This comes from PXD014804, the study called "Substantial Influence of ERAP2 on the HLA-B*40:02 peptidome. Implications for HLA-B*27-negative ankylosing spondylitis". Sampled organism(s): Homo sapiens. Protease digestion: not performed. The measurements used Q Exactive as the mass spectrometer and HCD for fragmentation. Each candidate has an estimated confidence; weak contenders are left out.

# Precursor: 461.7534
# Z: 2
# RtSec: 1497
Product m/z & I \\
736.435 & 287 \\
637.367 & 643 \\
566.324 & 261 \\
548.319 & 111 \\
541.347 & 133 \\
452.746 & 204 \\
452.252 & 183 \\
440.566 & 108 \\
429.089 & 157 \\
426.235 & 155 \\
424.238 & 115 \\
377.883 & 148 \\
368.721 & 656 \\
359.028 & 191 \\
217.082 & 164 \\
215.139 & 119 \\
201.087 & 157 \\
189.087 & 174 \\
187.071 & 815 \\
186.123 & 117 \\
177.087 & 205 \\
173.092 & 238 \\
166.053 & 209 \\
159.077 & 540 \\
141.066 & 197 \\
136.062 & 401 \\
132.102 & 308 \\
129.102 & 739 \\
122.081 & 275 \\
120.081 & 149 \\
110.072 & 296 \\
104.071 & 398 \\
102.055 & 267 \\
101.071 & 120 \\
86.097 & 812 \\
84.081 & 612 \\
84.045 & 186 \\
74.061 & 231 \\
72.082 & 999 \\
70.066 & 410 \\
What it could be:
1. GEVGKKFSA (prob. 0.99)
Mods: none
Matched intensity: 47%
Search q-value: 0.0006
Source protein: TBC1 domain family member 9B (TBC1D9B, Q66K14)
Organism: Homo sapiens
Measured neutral mass: 921.492 Da
Residues whose order the peaks leave open: G1-E2, G4-K5, K6-F7, S8-A9
Marked peaks: immonium V 72.082, immonium E-H2O 84.045, immonium K-NH3 84.081, immonium E 102.055, immonium F 120.081, a(2) 159.077, y(2) 177.087, b(2) 187.071, y(7)++ 368.721, y(8)-H2O++ 424.238, y(4) 452.252, parent-H2O++ 452.746, y(6) 637.367, y(7) 736.435